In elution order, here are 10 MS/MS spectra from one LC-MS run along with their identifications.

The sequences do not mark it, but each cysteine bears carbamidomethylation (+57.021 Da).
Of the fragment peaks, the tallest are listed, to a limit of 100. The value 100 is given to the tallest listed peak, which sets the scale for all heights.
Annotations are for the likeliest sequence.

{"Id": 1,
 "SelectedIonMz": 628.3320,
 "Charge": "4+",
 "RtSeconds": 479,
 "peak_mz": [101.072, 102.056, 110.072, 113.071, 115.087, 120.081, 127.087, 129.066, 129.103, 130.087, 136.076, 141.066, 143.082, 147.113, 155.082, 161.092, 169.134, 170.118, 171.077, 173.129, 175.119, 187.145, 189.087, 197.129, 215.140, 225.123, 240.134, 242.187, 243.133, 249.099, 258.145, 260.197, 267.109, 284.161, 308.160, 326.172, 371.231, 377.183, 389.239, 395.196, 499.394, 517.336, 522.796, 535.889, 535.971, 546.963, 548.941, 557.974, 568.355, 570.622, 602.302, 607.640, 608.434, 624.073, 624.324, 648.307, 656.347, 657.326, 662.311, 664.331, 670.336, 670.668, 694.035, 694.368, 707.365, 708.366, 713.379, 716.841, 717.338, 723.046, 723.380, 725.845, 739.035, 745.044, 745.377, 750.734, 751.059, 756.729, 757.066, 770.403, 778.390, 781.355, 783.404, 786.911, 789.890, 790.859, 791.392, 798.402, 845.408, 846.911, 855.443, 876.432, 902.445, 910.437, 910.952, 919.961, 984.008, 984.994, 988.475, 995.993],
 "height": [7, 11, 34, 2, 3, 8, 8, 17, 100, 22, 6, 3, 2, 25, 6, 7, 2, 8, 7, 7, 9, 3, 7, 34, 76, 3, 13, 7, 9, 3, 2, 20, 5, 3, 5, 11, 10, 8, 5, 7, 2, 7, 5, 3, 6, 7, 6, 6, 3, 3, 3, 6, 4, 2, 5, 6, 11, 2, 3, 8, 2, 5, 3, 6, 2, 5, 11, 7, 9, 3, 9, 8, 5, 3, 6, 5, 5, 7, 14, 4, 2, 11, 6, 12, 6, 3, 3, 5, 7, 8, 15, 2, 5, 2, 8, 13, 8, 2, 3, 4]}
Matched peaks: 147.113 is y1 +K; 260.197 is y2 +I; 389.239 is y3 +E; 517.336 is y4 +K; 713.379 is y12++; 786.911 is y13++ +F; 855.443 is y14++ +H; 570.622 is y14+++; 919.961 is y15++ +E; 984.008 is y16++ +K; 656.347 is y16+++; 694.035 is y17+++ +L; 723.046 is y18+++ +S; 756.729 is y19+++ +T; 243.133 is b2 +EI; 129.103 is y1-H2O; 130.087 is y1-NH3; 242.187 is y2-H2O; 371.231 is y3-H2O; 778.390 is y13-NH3++; 910.952 is y15-H2O++; 225.123 is b2-H2O; 326.172 is b3-H2O; 988.475 is b17-H2O++; 102.056 is a1; 215.140 is a2; 624.073 is parent-NH3++++; 129.066 is GA internal; 161.092 is TS-CO internal; 171.077 is TS-H2O internal; 189.087 is TS internal; 240.134 is KE-H2O internal; 249.099 is EH-H2O internal; 258.145 is KE internal; 267.109 is EH internal; 101.072 is Imm-Q; 110.072 is Imm-H; 120.081 is Imm-F; 624.324 is parent-NH3++++ isotope; 694.368 is y17+++ isotope; 757.066 is y19+++ isotope
Peptide matches:
1. EITSLKEHFGAREETHQKEIK (confidence 99%)
Matched intensity: 63%

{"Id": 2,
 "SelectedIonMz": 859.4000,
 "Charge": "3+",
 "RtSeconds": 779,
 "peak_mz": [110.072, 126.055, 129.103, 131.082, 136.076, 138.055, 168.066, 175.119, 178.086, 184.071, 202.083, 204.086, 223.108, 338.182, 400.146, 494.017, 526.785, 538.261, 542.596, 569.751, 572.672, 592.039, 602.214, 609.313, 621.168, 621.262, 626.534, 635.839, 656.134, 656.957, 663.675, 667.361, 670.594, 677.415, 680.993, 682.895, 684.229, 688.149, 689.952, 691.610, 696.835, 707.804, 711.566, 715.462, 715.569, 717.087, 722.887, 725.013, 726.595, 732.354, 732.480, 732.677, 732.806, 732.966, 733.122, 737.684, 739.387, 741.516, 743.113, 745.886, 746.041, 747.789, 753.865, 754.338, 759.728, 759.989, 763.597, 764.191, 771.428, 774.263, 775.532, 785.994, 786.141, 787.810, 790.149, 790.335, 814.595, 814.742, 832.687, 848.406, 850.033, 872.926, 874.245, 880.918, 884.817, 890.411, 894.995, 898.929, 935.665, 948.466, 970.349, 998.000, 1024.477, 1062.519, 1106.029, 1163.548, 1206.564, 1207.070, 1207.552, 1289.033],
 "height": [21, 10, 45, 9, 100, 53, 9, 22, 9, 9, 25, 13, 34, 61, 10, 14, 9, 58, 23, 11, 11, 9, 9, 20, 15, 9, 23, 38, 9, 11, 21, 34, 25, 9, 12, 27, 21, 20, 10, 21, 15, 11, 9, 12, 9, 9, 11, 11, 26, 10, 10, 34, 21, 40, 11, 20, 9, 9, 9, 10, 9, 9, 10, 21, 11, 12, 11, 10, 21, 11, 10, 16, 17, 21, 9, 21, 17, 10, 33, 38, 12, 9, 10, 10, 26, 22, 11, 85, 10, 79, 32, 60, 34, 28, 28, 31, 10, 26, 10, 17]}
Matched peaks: 175.119 is y1 +R; 338.182 is y2 +Y; 538.261 is y4 +AE; 754.338 is y6 +TD; 848.406 is y15++; 898.929 is y16++ +T; 948.466 is y17++ +V; 998.000 is y18++ +V; 1062.519 is y19++ +E; 1106.029 is y20++ +S; 1163.548 is y21++ +N(deam); 1207.070 is y22++ +S; 890.411 is y16-NH3++; 223.108 is a2; 184.071 is GSG-H2O internal; 202.083 is GSG internal; 136.076 is Imm-Y
Peptide matches:
1. YSN(deam)SEVVTGSGRQEAQKTDAEYR (confidence 99%)
Matched intensity: 35%

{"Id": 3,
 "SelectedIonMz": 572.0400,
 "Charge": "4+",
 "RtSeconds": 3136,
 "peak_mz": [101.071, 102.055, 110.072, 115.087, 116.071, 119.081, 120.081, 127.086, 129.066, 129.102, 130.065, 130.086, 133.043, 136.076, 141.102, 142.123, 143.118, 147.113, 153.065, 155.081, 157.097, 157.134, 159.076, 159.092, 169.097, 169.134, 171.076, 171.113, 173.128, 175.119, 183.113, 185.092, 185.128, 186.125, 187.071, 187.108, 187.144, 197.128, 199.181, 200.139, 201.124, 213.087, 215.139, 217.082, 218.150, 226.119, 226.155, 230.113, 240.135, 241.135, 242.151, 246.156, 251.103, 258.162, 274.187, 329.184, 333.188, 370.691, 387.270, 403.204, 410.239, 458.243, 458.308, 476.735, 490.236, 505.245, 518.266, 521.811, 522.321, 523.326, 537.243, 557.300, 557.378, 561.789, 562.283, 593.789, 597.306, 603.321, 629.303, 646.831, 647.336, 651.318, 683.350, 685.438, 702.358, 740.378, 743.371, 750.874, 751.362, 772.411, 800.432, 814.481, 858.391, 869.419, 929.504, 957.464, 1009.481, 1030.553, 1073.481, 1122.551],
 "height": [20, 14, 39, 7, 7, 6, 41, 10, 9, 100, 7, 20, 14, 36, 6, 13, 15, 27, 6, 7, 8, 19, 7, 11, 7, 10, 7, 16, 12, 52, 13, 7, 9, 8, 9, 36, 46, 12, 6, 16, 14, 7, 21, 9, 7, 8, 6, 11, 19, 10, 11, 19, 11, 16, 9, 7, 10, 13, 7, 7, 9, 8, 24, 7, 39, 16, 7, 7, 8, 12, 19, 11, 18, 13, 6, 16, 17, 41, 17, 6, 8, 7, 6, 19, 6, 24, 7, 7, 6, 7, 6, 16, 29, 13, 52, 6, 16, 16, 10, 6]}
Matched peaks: 175.119 is y1 +R; 403.204 is y3 +NN; 490.236 is y4 +S; 603.321 is y5 +L; 740.378 is y6 +H; 370.691 is y6++; 869.419 is y7 +E; 1073.481 is y9 +GM(ox); 537.243 is y9++; 593.789 is y10++ +L; 629.303 is y11++ +A; 1009.481 is y9-CH4SO; 505.245 is y9-CH4SO++; 561.789 is y10-CH4SO++; 597.306 is y11-CH4SO++; 240.135 is b2-NH3; 120.081 is b2-H2O++; 410.239 is b4-NH3; 523.326 is b5-NH3; 683.350 is b6-NH3; 101.071 is a1; 242.151 is ALG internal; 329.184 is TQV internal; 102.055 is Imm-E; 110.072 is Imm-H; 133.043 is Imm-C(cam)
Peptide matches:
1. QKVALCTQVALGM(ox)EHLSNNR (confidence 90%)
Matched intensity: 33%

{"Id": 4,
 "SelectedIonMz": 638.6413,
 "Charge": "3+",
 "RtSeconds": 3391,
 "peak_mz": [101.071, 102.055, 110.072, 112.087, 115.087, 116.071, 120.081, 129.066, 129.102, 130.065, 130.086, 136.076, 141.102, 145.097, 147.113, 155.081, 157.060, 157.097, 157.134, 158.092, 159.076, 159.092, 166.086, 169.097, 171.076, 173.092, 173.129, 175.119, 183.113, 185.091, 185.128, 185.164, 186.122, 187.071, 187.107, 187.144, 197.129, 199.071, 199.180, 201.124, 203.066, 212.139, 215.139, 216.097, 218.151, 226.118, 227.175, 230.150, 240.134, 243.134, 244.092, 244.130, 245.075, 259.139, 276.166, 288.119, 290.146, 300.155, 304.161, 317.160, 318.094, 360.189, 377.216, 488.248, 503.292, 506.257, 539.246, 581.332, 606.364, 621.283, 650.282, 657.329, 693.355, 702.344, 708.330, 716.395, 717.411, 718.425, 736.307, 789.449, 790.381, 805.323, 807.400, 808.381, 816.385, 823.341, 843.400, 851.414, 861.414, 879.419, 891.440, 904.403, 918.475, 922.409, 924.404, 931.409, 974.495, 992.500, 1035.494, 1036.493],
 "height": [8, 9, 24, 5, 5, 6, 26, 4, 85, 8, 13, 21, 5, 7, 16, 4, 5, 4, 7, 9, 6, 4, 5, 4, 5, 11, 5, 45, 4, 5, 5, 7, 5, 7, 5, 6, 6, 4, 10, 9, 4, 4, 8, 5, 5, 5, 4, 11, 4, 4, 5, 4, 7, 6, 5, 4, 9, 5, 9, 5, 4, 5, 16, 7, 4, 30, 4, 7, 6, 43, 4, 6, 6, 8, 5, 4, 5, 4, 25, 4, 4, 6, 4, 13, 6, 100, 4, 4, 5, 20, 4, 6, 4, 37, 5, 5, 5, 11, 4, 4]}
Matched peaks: 175.119 is y1 +R; 276.166 is y2 +T; 506.257 is y4 +ET; 621.283 is y5 +D; 736.307 is y6 +D; 823.341 is y7 +S; 922.409 is y8 +V; 1035.494 is y9 +L; 230.150 is b2 +TK; 377.216 is b3 +F; 693.355 is b7; 808.381 is b8 +D; 879.419 is b9 +A; 992.500 is b10 +L; 158.092 is y1-NH3; 259.139 is y2-NH3; 488.248 is y4-H2O; 805.323 is y7-H2O; 904.403 is y8-H2O; 212.139 is b2-H2O; 360.189 is b3-NH3; 861.414 is b9-H2O; 974.495 is b10-H2O; 145.097 is TA-CO internal; 155.081 is TA-H2O internal; 157.134 is AL-CO internal; 159.076 is AD-CO internal; 169.097 is VS-H2O internal; 173.092 is TA internal; 185.128 is AL internal; 187.071 is AD internal; 187.107 is VS internal; 203.066 is SD internal; 245.075 is DE internal; 288.119 is TAD internal; 300.155 is DAL internal; 318.094 is SDD internal; 102.055 is Imm-E; 112.087 is Imm-R-NH3; 120.081 is Imm-F; 1036.493 is y9 isotope
Peptide matches:
1. TKFGSTADALVSDDETTR (confidence 98%)
Matched intensity: 55%

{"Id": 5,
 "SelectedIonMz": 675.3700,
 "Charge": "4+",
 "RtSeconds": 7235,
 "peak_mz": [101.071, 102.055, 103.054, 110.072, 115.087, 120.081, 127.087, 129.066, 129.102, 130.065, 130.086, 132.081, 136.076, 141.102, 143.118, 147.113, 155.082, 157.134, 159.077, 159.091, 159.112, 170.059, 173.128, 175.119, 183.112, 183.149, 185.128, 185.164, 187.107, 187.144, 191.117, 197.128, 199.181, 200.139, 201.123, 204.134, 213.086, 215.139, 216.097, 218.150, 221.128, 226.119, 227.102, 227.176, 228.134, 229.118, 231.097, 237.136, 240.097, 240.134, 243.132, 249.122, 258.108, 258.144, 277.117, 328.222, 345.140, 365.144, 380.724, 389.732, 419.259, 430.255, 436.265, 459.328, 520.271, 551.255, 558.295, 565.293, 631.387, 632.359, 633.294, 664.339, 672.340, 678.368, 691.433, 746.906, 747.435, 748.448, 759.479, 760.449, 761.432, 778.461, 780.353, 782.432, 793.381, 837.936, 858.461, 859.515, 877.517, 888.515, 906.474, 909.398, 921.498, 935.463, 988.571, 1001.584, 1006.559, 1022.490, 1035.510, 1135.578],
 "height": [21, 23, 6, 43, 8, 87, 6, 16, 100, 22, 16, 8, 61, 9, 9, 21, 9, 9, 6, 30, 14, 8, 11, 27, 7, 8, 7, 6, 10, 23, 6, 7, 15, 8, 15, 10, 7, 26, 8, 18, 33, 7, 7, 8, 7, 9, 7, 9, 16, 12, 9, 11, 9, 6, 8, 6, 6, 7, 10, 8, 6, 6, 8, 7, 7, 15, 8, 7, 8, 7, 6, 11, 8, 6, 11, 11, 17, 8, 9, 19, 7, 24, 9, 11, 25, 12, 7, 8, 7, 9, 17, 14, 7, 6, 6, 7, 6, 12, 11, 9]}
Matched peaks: 147.113 is y1 +K; 218.150 is y2 +A; 459.328 is y4 +KI; 631.387 is y6 +GD; 759.479 is y7 +K; 888.515 is y8 +E; 1001.584 is y9 +L; 746.906 is y13++; 782.432 is y14++ +A; 200.139 is b2 +KA; 436.265 is b4 +HV; 691.433 is b7 +LAA; 778.461 is b8 +S; 389.732 is b8++; 877.517 is b9 +V; 1006.559 is b10 +E; 129.102 is y1-H2O; 130.086 is y1-NH3; 201.123 is y2-NH3; 837.936 is y15-NH3++; 183.112 is b2-NH3; 760.449 is b8-H2O; 761.432 is b8-NH3; 380.724 is b8-H2O++; 859.515 is b9-H2O; 430.255 is b9-H2O++; 988.571 is b10-H2O; 240.134 is ASV-H2O internal; 258.144 is ASV internal; 345.140 is TEN internal; 101.071 is Imm-Q; 102.055 is Imm-E; 110.072 is Imm-H; 120.081 is Imm-F
Peptide matches:
1. KAHVLAASVEQATENFLEKGDKIAK as its M+1 isotope (confidence 90%)
Matched intensity: 43%

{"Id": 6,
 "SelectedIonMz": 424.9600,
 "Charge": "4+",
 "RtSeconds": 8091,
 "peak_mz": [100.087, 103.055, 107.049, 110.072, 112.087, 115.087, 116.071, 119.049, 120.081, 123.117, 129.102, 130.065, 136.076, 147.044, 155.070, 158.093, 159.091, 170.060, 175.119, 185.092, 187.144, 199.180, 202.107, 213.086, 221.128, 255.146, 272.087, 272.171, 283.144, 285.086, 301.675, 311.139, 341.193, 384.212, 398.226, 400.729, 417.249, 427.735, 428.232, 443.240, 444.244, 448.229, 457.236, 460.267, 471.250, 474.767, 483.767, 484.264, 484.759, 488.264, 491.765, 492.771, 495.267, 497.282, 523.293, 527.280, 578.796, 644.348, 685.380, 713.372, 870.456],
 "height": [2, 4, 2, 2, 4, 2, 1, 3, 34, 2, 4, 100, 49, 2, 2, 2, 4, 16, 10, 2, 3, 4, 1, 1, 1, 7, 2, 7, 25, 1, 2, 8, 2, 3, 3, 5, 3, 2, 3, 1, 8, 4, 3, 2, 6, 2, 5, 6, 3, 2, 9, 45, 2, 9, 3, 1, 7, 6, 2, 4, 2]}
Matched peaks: 175.119 is y1 +R; 272.171 is y2 +P; 497.282 is y4 +PQ; 644.348 is y5 +F; 400.729 is y6++ +R; 444.244 is y7++ +S; 492.771 is y8++ +P; 311.139 is b2 +YF; 158.093 is y1-NH3; 255.146 is y2-NH3; 870.456 is y7-NH3; 483.767 is y8-H2O++; 283.144 is a2; 185.092 is PS internal; 213.086 is DP internal; 341.193 is PSR internal; 488.264 is PSRF internal; 713.372 is PSRFPQ internal; 112.087 is Imm-R-NH3; 120.081 is Imm-F; 136.076 is Imm-Y; 159.091 is Imm-W
Peptide matches:
1. YFTWDPSRFPQPR (confidence 99%)
Matched intensity: 52%

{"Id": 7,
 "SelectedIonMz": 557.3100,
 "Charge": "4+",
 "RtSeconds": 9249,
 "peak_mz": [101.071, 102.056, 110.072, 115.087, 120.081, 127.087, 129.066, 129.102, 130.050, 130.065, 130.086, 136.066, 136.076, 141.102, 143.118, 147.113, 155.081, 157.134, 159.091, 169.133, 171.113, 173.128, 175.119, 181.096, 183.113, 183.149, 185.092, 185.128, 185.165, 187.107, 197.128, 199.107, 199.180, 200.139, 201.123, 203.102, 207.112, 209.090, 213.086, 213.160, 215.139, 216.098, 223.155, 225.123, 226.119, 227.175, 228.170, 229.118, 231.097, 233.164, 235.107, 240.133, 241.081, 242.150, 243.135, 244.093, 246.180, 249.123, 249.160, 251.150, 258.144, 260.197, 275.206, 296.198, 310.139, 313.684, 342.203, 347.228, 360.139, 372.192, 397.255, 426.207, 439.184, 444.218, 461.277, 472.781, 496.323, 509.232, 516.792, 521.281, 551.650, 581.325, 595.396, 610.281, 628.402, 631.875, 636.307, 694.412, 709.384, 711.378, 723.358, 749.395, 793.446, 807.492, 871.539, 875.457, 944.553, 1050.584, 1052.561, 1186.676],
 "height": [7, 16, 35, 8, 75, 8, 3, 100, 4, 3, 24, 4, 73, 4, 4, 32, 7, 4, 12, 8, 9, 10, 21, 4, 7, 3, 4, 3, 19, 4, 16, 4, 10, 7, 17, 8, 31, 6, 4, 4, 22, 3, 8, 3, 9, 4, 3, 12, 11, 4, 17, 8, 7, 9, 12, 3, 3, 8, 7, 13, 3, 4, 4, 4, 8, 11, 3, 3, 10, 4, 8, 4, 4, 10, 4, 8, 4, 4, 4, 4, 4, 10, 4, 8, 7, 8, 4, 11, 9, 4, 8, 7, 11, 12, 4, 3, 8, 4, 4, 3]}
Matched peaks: 147.113 is y1 +K; 246.180 is y2 +V; 347.228 is y3 +T; 581.325 is y5 +SF; 694.412 is y6 +I; 807.492 is y7 +I; 944.553 is y8 +H; 472.781 is y8++; 1186.676 is y10 +EL; 444.218 is b5; 711.378 is b8 +PLG; 129.102 is y1-H2O; 130.086 is y1-NH3; 228.170 is y2-H2O; 426.207 is b5-H2O; 240.133 is GVT-H2O internal; 258.144 is GVT internal; 360.139 is TEE internal; 461.277 is IISF internal; 509.232 is EELH internal; 102.056 is Imm-E; 110.072 is Imm-H; 120.081 is Imm-F
Peptide matches:
1. GSNKGPLGVTEELHIISFTVK (confidence 99%)
Matched intensity: 38%

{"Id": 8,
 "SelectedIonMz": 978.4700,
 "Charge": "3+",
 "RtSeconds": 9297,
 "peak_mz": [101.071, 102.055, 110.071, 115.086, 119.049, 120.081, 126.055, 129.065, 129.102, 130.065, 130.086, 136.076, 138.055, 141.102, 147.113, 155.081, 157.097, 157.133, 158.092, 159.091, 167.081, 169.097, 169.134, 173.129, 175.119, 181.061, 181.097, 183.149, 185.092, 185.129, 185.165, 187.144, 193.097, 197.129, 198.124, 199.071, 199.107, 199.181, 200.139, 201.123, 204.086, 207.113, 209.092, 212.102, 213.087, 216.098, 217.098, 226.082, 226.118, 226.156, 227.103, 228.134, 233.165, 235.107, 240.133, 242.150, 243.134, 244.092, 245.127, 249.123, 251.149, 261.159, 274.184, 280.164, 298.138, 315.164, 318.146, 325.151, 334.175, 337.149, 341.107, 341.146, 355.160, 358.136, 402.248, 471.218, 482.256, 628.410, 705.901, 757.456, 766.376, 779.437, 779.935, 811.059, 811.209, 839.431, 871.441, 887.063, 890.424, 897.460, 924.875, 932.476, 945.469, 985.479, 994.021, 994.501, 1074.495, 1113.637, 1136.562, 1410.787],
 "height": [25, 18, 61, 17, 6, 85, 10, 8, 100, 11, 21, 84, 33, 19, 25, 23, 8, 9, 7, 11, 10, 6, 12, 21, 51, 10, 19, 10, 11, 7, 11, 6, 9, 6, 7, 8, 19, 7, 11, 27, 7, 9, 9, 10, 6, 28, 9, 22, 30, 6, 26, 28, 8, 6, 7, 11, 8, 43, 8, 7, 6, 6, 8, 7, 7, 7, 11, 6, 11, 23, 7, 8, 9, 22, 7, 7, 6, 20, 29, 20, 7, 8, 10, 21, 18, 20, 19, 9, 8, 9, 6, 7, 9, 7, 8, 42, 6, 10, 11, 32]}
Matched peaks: 175.119 is y1 +R; 402.248 is y3 +NI; 628.410 is y5 +LI; 757.456 is y6 +E; 1113.637 is y9 +NNK; 1410.787 is y12 +PSL; 705.901 is y12++; 779.437 is y13++ +F; 994.021 is y17++; 244.092 is b2 +NE; 358.136 is b3 +N; 471.218 is b4 +L; 158.092 is y1-NH3; 226.082 is b2-H2O; 341.107 is b3-NH3; 216.098 is a2; 315.164 is SQV internal; 101.071 is Imm-Q; 102.055 is Imm-E; 120.081 is Imm-F; 217.098 is a2 isotope; 779.935 is y13++ isotope
Peptide matches:
1. NENLDCNSDSQVFPSLNNKELINIR (confidence 90%)
Matched intensity: 29%

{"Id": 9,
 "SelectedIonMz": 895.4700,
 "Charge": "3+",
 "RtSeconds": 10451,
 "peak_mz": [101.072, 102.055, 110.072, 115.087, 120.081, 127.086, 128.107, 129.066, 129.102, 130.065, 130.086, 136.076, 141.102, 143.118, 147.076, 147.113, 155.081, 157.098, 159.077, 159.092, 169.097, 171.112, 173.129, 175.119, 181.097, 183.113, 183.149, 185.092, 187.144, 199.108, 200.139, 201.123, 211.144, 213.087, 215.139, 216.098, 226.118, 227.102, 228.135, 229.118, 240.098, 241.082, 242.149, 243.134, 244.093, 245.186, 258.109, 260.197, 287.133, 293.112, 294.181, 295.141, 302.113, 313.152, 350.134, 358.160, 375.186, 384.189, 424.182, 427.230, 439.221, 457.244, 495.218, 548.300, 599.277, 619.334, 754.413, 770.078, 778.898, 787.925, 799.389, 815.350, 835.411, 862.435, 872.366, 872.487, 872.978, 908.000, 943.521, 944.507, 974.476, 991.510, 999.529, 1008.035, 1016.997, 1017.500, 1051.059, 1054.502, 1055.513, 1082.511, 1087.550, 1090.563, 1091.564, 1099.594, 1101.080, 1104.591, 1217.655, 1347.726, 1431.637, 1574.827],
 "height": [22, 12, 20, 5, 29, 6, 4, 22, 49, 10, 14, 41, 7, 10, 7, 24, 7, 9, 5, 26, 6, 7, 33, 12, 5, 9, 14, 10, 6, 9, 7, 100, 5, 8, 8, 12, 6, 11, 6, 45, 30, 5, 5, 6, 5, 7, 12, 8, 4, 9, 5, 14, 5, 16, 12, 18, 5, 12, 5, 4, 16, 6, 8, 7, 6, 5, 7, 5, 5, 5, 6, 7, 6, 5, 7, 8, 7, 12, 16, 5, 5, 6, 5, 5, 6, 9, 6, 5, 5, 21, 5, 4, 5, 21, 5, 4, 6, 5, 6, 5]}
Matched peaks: 147.113 is y1 +K; 260.197 is y2 +L; 548.300 is y5 +SSN; 619.334 is y6 +A; 835.411 is y8 +SE; 991.510 is y9 +R; 1104.591 is y10 +I; 872.487 is y16++; 908.000 is y17++ +A; 943.521 is y18++ +A; 1051.059 is y20++ +SQ; 1099.594 is y21++ +P; 229.118 is b2 +DL; 358.160 is b3 +E; 129.102 is y1-H2O; 130.086 is y1-NH3; 974.476 is y9-NH3; 201.123 is a2; 242.149 is AGI internal; 287.133 is SQA internal; 295.141 is QPS-H2O internal; 313.152 is QPS internal; 384.189 is PSQA internal; 101.072 is Imm-Q; 102.055 is Imm-E
Peptide matches:
1. DLEQPSQAAGINLEIIRSEASSNLK as its M+1 isotope (confidence 90%)
Matched intensity: 39%

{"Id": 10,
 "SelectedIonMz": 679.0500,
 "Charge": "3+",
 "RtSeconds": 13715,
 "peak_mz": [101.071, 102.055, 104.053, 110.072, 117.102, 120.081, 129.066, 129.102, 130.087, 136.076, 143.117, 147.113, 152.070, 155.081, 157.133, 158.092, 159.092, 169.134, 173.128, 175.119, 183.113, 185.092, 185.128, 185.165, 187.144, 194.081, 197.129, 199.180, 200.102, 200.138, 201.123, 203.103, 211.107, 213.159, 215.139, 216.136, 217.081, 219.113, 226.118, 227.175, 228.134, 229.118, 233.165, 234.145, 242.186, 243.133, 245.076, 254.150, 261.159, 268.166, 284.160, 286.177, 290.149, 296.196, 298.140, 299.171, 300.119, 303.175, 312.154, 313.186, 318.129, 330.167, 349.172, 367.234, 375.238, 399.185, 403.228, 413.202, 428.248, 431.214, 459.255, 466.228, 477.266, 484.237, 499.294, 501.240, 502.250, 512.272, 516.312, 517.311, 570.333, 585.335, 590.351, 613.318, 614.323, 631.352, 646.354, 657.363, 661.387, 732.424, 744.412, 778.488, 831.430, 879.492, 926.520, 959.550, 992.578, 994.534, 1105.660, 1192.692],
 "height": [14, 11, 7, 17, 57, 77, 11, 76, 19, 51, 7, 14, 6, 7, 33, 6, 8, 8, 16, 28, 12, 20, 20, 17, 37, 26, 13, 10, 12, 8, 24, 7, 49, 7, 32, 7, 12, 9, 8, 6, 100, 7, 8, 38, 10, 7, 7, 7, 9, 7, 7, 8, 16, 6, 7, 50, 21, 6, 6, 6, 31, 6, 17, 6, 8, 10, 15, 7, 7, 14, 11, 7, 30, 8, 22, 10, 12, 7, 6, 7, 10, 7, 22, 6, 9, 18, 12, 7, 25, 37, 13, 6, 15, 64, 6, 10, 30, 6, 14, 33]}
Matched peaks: 147.113 is y1 +K; 234.145 is y2 +S; 349.172 is y3 +D; 477.266 is y4 +K; 590.351 is y5 +L; 661.387 is y6 +A; 732.424 is y7 +A; 879.492 is y8 +F; 992.578 is y9 +I; 1105.660 is y10 +L; 1192.692 is y11 +S; 228.134 is b2 +VQ; 299.171 is b3 +A; 129.102 is y1-H2O; 130.087 is y1-NH3; 216.136 is y2-H2O; 459.255 is y4-H2O; 211.107 is b2-NH3; 200.138 is a2; 268.166 is ALT-H2O internal; 286.177 is ALT internal; 290.149 is FAA internal; 300.119 is TTD-H2O internal; 312.154 is TDI-H2O internal; 313.186 is QAL internal; 318.129 is TTD internal; 330.167 is TDI internal; 428.248 is ALKD internal; 431.214 is LTTD internal; 101.071 is Imm-Q; 120.081 is Imm-F
Peptide matches:
1. VQALTTDISLIFAALKDSK as its M+1 isotope (confidence 90%)
Matched intensity: 49%

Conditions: Biological source: Homo sapiens. Conditions of this sample: material: primary fibroblasts; treatment: untreated control; extract: cytoplasmic fraction; method: LC-MS/MS data-dependent, Q Exactive, label-free. Proteolytic enzyme: trypsin. Peptides were fragmented with HCD.